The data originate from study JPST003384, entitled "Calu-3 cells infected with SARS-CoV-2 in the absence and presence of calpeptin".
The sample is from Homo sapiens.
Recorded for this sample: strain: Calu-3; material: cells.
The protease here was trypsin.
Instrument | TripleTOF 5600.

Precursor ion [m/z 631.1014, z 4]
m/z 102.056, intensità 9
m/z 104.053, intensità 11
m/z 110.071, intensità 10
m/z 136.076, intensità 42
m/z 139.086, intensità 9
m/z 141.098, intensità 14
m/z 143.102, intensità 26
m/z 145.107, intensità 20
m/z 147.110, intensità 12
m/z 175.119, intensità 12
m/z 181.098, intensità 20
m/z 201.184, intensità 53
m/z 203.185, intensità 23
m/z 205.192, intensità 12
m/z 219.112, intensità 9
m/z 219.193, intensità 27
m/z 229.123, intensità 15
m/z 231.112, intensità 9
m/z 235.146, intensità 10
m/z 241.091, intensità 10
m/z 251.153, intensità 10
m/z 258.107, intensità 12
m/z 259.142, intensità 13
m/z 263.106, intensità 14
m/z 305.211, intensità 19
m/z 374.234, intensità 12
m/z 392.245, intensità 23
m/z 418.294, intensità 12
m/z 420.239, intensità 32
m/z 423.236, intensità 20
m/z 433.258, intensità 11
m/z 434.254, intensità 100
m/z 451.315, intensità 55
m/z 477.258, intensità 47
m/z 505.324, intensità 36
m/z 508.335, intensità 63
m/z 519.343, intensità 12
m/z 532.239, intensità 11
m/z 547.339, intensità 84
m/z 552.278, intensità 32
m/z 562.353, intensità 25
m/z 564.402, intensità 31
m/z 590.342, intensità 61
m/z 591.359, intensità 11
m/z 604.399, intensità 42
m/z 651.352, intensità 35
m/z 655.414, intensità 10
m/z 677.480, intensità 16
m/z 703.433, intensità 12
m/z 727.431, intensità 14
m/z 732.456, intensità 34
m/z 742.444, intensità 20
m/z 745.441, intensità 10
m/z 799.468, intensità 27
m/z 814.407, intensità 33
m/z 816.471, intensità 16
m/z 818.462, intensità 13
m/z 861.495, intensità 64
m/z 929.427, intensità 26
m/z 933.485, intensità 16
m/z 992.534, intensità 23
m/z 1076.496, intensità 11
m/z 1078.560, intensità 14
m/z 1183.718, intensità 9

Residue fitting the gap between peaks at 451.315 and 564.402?
Difference 113.087, in line with leucine or isoleucine (L/I) (residue mass 113.084).

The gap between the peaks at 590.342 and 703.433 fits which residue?
The spacing of 113.091 matches leucine or isoleucine (L/I), whose residue mass is 113.084.

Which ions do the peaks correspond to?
{"y1 +K(itraq8)": 451.315, "y2 +I": 564.402, "y3 +L": 677.480, "b1 +(itraq8)-D": 420.239, "b2 +G": 477.258, "b3 +L": 590.342, "b4 +L": 703.433, "b5 +D": 818.462, "b6 +D": 933.485, "a1": 392.245, "a3": 562.353, "imm. E": 102.056, "imm. H": 110.071, "whole tag": 305.211}

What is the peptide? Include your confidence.
(itraq8)-DGLLDDEEFALANHLIK(itraq8) (near certain)